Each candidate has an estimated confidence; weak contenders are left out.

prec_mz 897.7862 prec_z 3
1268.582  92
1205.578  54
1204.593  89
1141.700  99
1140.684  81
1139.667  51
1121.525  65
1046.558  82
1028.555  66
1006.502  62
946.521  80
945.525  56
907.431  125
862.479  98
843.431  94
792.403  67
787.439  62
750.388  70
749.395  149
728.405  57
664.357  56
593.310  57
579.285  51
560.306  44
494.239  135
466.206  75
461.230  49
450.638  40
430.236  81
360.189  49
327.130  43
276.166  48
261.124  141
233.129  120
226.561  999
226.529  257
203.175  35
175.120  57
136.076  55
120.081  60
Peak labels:
y1 +R	175.120
y2 +T	276.166
y4 +AM(+15.99)	494.239
y5 +V	593.310
y7 +QA	792.403
y8 +D	907.431
y9 +V	1006.502
y10 +D	1121.525
b4	466.206
b5 +L	579.285
b7 +GL	749.395
b8 +L	862.479
b15²⁺	843.431
y7-CH4SO	728.405
y11-CH4SO	1204.593
b9-H2O	945.525
b10-H2O	1046.558
internal-PYV	360.189
immonium F	120.081
immonium Y	136.076
Shortlist:
  EAHQLGLLTTPYVFDVDQAVAM(+15.99)TR	almost certain, 99%
Modifications: oxidation on M22; Calculated monoisotopic mass: 2690.3374 Da; Share of listed intensity explained: 38%; Backbone bonds with an ion: 12 of 23; Measured neutral mass: 2690.337 Da

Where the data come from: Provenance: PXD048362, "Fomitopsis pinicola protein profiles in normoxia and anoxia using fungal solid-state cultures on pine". The material is from Fomitopsis pinicola. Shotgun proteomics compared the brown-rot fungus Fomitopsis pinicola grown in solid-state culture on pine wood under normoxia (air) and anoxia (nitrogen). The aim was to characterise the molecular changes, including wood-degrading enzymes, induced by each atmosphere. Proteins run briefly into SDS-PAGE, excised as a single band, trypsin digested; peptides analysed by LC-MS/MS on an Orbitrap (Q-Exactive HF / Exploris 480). Protease used: trypsin. Source instrument: Orbitrap Exploris 480.